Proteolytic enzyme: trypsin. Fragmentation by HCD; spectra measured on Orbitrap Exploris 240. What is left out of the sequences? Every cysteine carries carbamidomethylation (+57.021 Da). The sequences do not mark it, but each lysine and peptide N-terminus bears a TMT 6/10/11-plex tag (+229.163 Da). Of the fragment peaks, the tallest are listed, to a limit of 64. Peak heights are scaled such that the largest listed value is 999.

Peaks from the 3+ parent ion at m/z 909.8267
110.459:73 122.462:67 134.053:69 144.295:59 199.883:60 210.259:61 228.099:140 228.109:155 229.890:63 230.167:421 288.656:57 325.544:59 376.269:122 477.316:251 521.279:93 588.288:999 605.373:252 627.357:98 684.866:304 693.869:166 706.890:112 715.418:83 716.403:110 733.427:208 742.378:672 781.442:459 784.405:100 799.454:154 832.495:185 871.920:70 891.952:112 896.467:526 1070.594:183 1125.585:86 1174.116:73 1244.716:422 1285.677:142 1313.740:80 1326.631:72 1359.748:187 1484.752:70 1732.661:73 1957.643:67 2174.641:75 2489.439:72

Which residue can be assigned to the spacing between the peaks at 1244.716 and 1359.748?
The gap is 115.032, which matches aspartate (D), residue mass 115.027.

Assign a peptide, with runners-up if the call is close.
WGDPVTRVLDDGELLVQQTK
Match probability: 0.99

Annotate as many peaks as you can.
  230.167 intact tag
  376.269 y1
  477.316 y2
  521.279 b7(2+)
  588.288 b3
  605.373 y3
  627.357 b9(2+)
  684.866 b10(2+)
  715.418 y4-H2O
  716.403 y4-NH3
  733.427 y4
  742.378 b11(2+)
  784.405 b5
  832.495 y5
  891.952 b14(2+)
  1070.594 y17(2+)
  1244.716 y9
  1359.748 y10

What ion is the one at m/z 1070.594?
That peak, m/z 1070.594, is y17(2+): the last 17 residues (PVTRVLDDGELLVQQTK), charge 2+.